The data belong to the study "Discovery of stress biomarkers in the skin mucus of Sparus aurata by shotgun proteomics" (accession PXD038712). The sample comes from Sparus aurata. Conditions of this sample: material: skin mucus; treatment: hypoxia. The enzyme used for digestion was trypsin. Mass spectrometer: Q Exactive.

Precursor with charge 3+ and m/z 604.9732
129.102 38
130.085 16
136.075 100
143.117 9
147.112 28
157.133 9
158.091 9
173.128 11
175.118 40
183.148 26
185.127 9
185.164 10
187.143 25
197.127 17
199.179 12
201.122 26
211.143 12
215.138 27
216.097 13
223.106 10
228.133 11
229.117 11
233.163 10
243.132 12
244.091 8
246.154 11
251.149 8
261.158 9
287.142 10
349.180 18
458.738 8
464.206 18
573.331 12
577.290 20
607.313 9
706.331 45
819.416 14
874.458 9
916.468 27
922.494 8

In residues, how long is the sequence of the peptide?
It has 15 residues.

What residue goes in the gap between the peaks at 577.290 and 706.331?
Spacing 129.041 -> glutamate (E), residue mass 129.043.

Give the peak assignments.
175.118 -> y1 +R, 349.180 -> y3 +SS, 464.206 -> y4 +D, 577.290 -> y5 +I, 706.331 -> y6 +E, 819.416 -> y7 +I, 916.468 -> y8 +P, 458.738 -> y8++, 243.132 -> b2 +EL, 158.091 -> y1-NH3, 215.138 -> a2, 183.148 -> int(PI-CO), 201.122 -> int(ID-CO), 211.143 -> int(PI), 216.097 -> int(NT), 228.133 -> int(LN), 229.117 -> int(ID), 136.075 -> imm Y

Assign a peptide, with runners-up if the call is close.
ELLNTYYPIEIDSSR (almost certain, 99%)

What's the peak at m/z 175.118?
m/z 175.118 is y1: the last residue (R), charge 1+.

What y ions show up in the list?
y1, y3, y4, y5, y6, y7 and y8.